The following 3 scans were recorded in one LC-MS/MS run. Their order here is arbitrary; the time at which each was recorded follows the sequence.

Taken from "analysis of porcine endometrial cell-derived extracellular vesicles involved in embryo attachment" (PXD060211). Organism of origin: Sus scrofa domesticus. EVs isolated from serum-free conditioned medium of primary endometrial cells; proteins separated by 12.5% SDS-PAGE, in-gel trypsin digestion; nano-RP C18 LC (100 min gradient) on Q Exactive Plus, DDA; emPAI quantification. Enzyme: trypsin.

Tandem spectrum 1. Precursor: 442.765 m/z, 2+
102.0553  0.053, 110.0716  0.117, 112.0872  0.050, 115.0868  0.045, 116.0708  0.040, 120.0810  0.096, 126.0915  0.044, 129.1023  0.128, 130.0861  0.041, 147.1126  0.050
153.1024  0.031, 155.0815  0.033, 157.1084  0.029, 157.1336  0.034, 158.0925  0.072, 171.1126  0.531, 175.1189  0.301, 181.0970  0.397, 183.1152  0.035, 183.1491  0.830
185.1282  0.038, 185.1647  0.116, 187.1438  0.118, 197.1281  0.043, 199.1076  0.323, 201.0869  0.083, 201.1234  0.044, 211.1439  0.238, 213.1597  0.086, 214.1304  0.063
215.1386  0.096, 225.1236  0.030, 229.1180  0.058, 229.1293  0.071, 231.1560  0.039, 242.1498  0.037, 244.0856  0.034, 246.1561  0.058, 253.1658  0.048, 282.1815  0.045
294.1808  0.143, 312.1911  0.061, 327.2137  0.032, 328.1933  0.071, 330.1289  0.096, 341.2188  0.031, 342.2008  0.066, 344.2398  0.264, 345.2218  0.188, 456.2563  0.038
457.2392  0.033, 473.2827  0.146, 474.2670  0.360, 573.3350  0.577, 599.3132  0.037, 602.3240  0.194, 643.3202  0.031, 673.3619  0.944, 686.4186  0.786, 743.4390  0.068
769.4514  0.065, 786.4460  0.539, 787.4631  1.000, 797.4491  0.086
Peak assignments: 175.1189 (y1 +R); 246.1561 (y2 +A); 345.2218 (y3 +V); 474.2670 (y4 +E); 573.3350 (y5 +V); 686.4186 (y6 +L); 787.4631 (y7 +T); 199.1076 (b2 +PT); 312.1911 (b3 +L); 157.1084 (y1-H2O); 158.0925 (y1-NH3); 229.1293 (y2-NH3); 327.2137 (y3-H2O); 456.2563 (y4-H2O); 457.2392 (y4-NH3); 769.4514 (y7-H2O); 181.0970 (b2-H2O); 294.1808 (b3-H2O); 171.1126 (a2); 185.1647 (internal-LV-CO); 187.1438 (internal-TL-CO); 197.1281 (internal-TL-H2O); 201.1234 (internal-VE-CO); 213.1597 (internal-LV); 215.1386 (internal-TL); 229.1180 (internal-VE); 342.2008 (internal-LVE); 102.0553 (Imm-E); 112.0872 (Imm-R-NH3)
What it could be:
#1 PTLVEVAR (prob. 0.99)
Elution time: 51.7 minutes

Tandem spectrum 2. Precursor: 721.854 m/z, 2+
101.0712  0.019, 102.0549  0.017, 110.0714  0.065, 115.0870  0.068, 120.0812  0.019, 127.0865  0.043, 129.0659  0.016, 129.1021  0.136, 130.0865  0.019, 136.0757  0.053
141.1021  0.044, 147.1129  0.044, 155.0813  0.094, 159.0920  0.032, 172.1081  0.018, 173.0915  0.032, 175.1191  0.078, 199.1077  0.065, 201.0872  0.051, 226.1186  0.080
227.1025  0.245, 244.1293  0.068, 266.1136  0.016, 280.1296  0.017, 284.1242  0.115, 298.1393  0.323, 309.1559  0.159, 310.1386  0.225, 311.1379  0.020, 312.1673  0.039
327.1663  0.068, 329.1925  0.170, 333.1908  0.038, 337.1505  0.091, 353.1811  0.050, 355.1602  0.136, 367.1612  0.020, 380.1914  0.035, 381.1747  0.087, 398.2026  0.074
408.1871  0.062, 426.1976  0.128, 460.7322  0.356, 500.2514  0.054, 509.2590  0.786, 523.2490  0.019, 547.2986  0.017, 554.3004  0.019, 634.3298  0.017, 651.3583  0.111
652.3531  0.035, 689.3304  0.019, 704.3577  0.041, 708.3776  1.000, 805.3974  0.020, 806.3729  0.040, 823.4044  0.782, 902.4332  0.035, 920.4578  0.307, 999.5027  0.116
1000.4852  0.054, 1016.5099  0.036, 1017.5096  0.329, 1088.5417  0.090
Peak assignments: 175.1191 (y1 +R); 329.1925 (y3 +PG); 554.3004 (y5 +PQ); 651.3583 (y6 +P); 708.3776 (y7 +G); 823.4044 (y8 +N(deam)); 920.4578 (y9 +P); 460.7322 (y9++); 1017.5096 (y10 +P); 509.2590 (y10++); 1088.5417 (y11 +A); 129.0659 (b2 +AG); 226.1186 (b3 +P); 355.1602 (b4 +E); 426.1976 (b5 +A); 523.2490 (b6 +P); 312.1673 (y3-NH3); 634.3298 (y6-NH3); 806.3729 (y8-NH3); 1000.4852 (y10-NH3); 337.1505 (b4-H2O); 408.1871 (b5-H2O); 101.0712 (a2); 327.1663 (a4); 398.2026 (a5); 127.0865 (internal-GP-CO); 155.0813 (internal-GP); 173.0915 (internal-EA-CO); 199.1077 (internal-PE-CO); 201.0872 (internal-EA); 227.1025 (internal-PE); 266.1136 (internal-GPE-H2O); 280.1296 (internal-PEA-H2O); 284.1242 (internal-GPE); 298.1393 (internal-PEA); 310.1386 (internal-PPN(deam)); 367.1612 (internal-PPN(deam)G); 380.1914 (internal-GPPQ); 381.1747 (internal-APPN(deam)); 102.0549 (Imm-E)
What it could be:
#1 AGPEAPPN(deam)GPPQPGR (prob. 0.99)
Elution time: 30.1 minutes

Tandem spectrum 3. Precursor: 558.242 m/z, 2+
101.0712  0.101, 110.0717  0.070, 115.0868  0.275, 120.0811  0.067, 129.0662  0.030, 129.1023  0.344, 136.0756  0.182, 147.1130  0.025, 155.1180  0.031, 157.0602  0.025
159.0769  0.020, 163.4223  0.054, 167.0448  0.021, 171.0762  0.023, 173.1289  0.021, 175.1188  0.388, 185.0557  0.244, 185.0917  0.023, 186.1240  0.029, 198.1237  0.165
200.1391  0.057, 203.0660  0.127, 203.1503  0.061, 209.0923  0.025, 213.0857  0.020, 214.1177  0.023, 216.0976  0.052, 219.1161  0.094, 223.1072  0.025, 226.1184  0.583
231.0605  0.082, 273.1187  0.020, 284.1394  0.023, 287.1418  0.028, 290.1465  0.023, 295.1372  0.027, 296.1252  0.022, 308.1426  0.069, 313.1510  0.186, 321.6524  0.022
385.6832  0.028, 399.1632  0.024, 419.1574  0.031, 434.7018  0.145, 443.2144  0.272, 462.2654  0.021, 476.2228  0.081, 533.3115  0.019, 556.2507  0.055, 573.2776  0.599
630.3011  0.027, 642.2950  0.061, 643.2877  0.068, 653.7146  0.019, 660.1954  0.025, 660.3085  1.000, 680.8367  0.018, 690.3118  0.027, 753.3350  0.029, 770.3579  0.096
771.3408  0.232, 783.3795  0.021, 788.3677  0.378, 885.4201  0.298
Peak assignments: 175.1188 (y1 +R); 290.1465 (y2 +D); 476.2228 (y3 +W); 573.2776 (y4 +P); 287.1418 (y4++); 660.3085 (y5 +S); 788.3677 (y6 +Q); 885.4201 (y7 +P); 443.2144 (y7++); 231.0605 (b2 +DD); 273.1187 (y2-NH3); 556.2507 (y4-NH3); 642.2950 (y5-H2O); 643.2877 (y5-NH3); 321.6524 (y5-H2O++); 770.3579 (y6-H2O); 771.3408 (y6-NH3); 385.6832 (y6-H2O++); 434.7018 (y7-NH3++); 203.0660 (a2); 185.0917 (internal-SP); 198.1237 (internal-PQ-CO); 213.0857 (internal-DP); 216.0976 (internal-QS); 226.1184 (internal-PQ); 284.1394 (internal-PW); 295.1372 (internal-PQS-H2O); 313.1510 (internal-PQS); 399.1632 (internal-PWD); 101.0712 (Imm-Q)
What it could be:
#1 DDPQSPWDR (prob. 0.99)
Elution time: 40.1 minutes